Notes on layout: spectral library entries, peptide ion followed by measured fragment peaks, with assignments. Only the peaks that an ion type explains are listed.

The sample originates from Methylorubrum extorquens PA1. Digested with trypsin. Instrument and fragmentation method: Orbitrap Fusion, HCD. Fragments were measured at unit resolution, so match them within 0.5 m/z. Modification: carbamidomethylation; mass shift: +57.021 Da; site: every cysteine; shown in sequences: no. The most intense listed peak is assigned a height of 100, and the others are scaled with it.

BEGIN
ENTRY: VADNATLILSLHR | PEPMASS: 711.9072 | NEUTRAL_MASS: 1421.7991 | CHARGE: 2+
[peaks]
143.23 [28] <a2+>
171.12 [26] <b2+>
175.13 [28] <y1+>
286.15 [12] <b3+>
312.13 [26] <y2+>
383.11 [10] <b4-NH3+>
400.18 [14] <b4+>
425.27 [25] <y3+>
454.29 [13] <b5-NH3+>
471.25 [20] <b5+>
476.94 [11] <y8++>
512.34 [81] <y4+>
513.38 [14] <y4+ isotope>
554.39 [13] <b6-H2O+>
569.40 [10] <y10++>
625.44 [100] <y5+>
626.55 [41] <y5+ isotope>
668.38 [21] <b7-NH3+>
685.38 [9] <b7+>
703.21 [28] <precursor-H2O++>
738.51 [89] <y6+>
739.59 [24] <y6+ isotope>
851.59 [73] <y7+>
852.53 [14] <y7+ isotope>
952.67 [77] <y8+>
953.61 [26] <y8+ isotope>
1023.72 [27] <y9+>
1137.74 [9] <y10+>
1252.73 [14] <y11+>
END
How sure: 99%

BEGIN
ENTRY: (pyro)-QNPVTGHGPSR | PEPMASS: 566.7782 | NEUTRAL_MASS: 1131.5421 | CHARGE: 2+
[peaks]
175.20 [16] <y1+>
356.06 [31] <y7++>
416.28 [86] <y4+>
417.32 [15] <y4+ isotope>
422.19 [28] <b4+>
454.37 [78] <y9++>
523.26 [17] <b5+>
553.29 [31] <y5+>
557.63 [35] <precursor-H2O++>
610.36 [100] <y6+>
611.25 [19] <y6+ isotope>
711.42 [94] <y7+>
712.42 [31] <y7+ isotope>
717.45 [35] <b7+>
END
How sure: 99%